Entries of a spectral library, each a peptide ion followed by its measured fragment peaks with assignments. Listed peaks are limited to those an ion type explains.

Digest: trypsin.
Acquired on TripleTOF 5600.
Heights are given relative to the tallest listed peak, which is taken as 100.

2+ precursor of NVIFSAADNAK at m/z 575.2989
120.0809 8 imm(F)
147.1130 11 y1
186.1262 50 a2
214.1202 19 b2
327.2011 31 b3
447.2172 11 y4
518.2673 16 y10(2+)
589.3028 17 y6
676.3273 42 y7
805.3942 6 y8-18
823.3857 84 y8
936.4823 100 y9
Probability correct: 0.99